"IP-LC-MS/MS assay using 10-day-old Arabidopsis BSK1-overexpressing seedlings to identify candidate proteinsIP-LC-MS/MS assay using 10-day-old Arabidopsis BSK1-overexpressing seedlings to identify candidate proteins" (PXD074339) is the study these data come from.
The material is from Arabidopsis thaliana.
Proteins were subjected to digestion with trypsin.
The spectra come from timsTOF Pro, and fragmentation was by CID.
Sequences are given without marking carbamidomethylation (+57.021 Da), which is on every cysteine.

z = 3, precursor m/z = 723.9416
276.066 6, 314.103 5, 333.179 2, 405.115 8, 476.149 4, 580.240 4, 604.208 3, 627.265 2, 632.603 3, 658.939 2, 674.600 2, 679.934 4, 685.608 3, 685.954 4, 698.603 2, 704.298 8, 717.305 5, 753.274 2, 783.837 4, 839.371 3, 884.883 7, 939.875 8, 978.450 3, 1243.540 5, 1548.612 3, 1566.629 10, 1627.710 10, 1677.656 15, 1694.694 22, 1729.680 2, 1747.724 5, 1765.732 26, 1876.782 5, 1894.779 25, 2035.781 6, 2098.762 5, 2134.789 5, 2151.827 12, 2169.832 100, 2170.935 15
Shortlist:
#1 DCEAQCYEHYPHSCKGE [0.99]
Mods: only the fixed ones | Molecular formula: C88H124N26O33S3 | Calculated monoisotopic mass: 2168.7986 Da | Matched intensity: 68% | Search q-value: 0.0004 | Specificity: one end was not made by the enzyme
Fragment annotation:
| m/z | ion |
|---|---|
| 2169.832 | prec |
| 1765.732 | y14 |
| 1894.779 | y15 |
| 1694.694 | y13 |
| 1677.656 | y13-NH3 |
| 1566.629 | y12 |
| 405.115 | b3 |
| 276.066 | b2 |
| 1243.540 | y10 |
| 1747.724 | y14-H2O |
| 717.305 | y6 |
| 1876.782 | y15-H2O |
| 580.240 | y5 |
| 476.149 | b4 |
| 1548.612 | y12-H2O |
| 685.608 | y16^3+ |
| 604.208 | b5 |
| 333.179 | y3 |